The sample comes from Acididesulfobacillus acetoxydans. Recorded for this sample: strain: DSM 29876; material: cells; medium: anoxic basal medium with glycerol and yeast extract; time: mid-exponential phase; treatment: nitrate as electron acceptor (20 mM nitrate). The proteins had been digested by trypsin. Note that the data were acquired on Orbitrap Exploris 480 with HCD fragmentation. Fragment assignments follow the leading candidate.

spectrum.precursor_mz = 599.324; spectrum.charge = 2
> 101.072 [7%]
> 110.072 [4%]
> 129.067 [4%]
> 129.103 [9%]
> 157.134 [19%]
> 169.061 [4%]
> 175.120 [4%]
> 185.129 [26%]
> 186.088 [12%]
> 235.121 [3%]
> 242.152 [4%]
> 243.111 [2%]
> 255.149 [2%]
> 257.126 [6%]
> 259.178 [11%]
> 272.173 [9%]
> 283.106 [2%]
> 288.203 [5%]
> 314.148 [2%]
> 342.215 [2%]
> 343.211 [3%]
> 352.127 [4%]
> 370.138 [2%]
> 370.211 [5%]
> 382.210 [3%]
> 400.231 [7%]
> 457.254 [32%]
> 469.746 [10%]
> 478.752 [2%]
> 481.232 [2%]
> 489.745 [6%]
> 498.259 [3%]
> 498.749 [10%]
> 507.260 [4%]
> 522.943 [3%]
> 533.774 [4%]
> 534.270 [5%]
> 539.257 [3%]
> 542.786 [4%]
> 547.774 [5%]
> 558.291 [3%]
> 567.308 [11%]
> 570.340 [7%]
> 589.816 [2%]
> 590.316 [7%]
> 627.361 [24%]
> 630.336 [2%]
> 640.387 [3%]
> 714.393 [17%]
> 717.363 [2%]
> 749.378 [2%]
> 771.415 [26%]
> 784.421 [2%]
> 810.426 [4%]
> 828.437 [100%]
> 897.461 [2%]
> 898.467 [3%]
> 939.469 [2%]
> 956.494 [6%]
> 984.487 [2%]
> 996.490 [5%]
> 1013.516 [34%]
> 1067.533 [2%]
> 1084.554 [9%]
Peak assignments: y1 at 175.120 | y2 at 272.173 | y3 at 343.211 | y4 at 400.231 | y5 at 457.254 | y6 at 570.340 | y7 at 627.361 | y8 at 714.393 | y9 at 771.415 | y10 at 828.437 | y11 at 956.494 | y11^2+ at 478.752 | y12 at 1013.516 | y12^2+ at 507.260 | y13 at 1084.554 | y13^2+ at 542.786 | b2 at 185.129 | b3 at 242.152 | b4 at 370.211 | y2-17 at 255.149 | y10-18 at 810.426 | y11-17 at 939.469 | y11-18^2+ at 469.746 | y12-17 at 996.490 | y12-18^2+ at 498.259 | y12-17^2+ at 498.749 | y13-17 at 1067.533 | y13-18^2+ at 533.774 | y13-17^2+ at 534.270 | a2 at 157.134 | a4 at 342.215 | precursor-18^2+ at 590.316 | int(AG) at 129.067 | int(GQ) at 186.088 | int(GQG) at 243.111 | int(AGQ) at 257.126 | int(AGQG) at 314.148 | imm Q at 101.072
Proposed peptide: LAGQGGSGLGGAPR (secure)
Mods: none
Formula: C49H84N18O17
Calculated monoisotopic mass: 1196.6262 Da
Protein: Curved DNA-binding protein (DEACI_2490, A0A8S0WZ70)
Species: Acididesulfobacillus acetoxydans
Residues the ladder does not order: none